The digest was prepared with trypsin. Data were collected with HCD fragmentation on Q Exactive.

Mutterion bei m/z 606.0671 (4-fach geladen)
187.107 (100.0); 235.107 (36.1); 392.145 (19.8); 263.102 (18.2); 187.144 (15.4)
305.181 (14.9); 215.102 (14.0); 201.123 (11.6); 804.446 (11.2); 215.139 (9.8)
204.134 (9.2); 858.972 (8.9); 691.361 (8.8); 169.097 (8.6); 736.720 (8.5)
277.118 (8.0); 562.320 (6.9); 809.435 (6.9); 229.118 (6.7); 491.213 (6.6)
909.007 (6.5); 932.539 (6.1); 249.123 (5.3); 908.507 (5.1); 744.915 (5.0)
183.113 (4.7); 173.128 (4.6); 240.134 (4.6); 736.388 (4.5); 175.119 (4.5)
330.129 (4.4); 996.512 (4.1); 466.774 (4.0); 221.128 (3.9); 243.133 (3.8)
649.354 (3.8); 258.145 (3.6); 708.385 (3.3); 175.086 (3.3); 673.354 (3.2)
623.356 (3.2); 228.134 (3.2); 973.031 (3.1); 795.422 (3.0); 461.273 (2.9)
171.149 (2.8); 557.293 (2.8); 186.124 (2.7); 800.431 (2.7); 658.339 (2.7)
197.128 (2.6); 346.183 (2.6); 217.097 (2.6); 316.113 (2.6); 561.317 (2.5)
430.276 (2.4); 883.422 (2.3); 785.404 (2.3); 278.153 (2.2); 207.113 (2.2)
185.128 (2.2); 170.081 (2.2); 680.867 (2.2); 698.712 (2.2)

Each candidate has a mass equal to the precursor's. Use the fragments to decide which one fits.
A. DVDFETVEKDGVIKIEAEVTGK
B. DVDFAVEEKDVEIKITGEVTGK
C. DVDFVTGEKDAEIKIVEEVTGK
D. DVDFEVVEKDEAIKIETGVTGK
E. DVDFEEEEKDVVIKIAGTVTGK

Pick D, DVDFEVVEKDEAIKIETGVTGK. Matched b and y ions by option: 7 for A, 11 for B, 6 for C, 19 for D and 8 for E.

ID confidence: 99%
Peaks accounted for: 173.128 -> internal-VT-CO | 183.113 -> internal-VT-H2O | 185.128 -> internal-AI | 186.124 -> y2-H2O+ | 187.107 -> a2+ | 201.123 -> internal-VT | 204.134 -> y2+ | 215.102 -> b2+ | 215.139 -> internal-IE-CO | 229.118 -> internal-EV | 235.107 -> internal-DF-CO | 240.134 -> internal-EK-H2O | 243.133 -> internal-IE | 249.123 -> internal-FE-CO | 258.145 -> internal-EK | 263.102 -> internal-DF | 277.118 -> internal-FE | 305.181 -> y3+ | 316.113 -> internal-DEA | 330.129 -> b3+ | 346.183 -> y7++ | 392.145 -> internal-DFE | 461.273 -> y5+ | 466.774 -> y9++ | 491.213 -> internal-VDFE | 562.320 -> y6+ | 623.356 -> y12++ | 673.354 -> y7-H2O+ | 680.867 -> y13++ | 691.361 -> y7+ | 736.388 -> y20+++ | 736.720 -> y20+++ M+1 | 744.915 -> y14++ | 800.431 -> y15-H2O++ | 804.446 -> y8+ | 809.435 -> y15++ | 858.972 -> y16++ | 908.507 -> y17++ | 909.007 -> y17++ M+1 | 932.539 -> y9+ | 973.031 -> y18++